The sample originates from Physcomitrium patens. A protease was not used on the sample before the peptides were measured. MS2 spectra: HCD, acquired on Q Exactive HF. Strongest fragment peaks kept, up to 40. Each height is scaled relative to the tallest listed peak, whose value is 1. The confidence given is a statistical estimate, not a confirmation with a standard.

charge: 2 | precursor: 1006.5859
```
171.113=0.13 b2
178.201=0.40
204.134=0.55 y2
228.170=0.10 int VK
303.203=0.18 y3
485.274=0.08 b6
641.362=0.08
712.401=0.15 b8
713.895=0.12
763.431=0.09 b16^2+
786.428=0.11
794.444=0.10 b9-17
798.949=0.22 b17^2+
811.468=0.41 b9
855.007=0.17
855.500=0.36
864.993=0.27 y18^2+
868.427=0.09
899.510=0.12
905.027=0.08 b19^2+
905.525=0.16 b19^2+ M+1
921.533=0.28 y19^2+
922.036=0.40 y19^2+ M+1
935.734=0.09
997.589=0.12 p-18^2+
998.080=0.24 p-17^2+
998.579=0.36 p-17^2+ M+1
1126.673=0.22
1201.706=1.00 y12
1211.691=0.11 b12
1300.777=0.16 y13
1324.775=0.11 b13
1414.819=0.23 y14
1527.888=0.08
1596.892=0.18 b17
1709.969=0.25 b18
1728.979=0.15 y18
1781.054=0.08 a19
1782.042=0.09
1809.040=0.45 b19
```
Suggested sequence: AVLGGSLNVPFRLGSGALVKG
Confidence: 99%
Lower-ranked matches: none in contention
Modified residues: none
Molecular formula: C91H154N26O25
Calculated monoisotopic mass: 2011.1578 Da
Precursor mass error: -0.3 ppm
Intensity explained: 77%
Protein's organism: Physcomitrium patens
Order taken from the database: A1-V2, G4-S6, P10-R12, G14-G16, K20-G21